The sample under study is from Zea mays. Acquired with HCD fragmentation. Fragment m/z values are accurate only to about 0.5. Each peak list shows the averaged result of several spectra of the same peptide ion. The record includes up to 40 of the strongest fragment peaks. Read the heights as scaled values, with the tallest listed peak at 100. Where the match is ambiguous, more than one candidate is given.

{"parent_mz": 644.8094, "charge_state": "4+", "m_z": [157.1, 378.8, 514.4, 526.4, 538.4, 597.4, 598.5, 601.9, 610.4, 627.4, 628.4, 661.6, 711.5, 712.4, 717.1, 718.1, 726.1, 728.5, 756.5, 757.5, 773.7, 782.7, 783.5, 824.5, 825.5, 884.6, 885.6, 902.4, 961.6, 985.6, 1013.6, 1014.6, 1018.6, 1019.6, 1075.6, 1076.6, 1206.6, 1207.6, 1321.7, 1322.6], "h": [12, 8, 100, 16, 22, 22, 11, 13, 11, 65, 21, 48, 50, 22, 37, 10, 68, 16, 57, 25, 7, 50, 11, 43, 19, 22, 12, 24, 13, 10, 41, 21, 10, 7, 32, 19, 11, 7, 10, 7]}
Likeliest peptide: RSAAQLEQEIEDMGGHLNAYTSR
Estimated confidence: 99%
Theoretical neutral mass: 2575.2085 Da
Intensity explained: 92%
Bonds covered: 15 of 22
Peaks accounted for: y1-H2O (157.1) | b7++ (378.8) | b5 (514.4) | y4 (526.4) | y10++ (538.4) | y5 (597.4) | y5 13C (598.5) | b6-NH3 (610.4) | b6 (627.4) | y12++ (661.6) | y6 (711.5) | y6 13C (712.4) | y13-H2O++ (717.1) | y13++ (726.1) | a7 (728.5) | b7 (756.5) | b7 13C (757.5) | y14-H2O++ (773.7) | y14++ (782.7) | y7 (824.5) | y7 13C (825.5) | b8 (884.6) | b8 13C (885.6) | y8 (961.6) | a9 (985.6) | b9 (1013.6) | b9 13C (1014.6) | y9 (1018.6) | y9 13C (1019.6) | y10 (1075.6) | y10 13C (1076.6) | y11 (1206.6) | y11 13C (1207.6) | y12 (1321.7) | y12 13C (1322.6)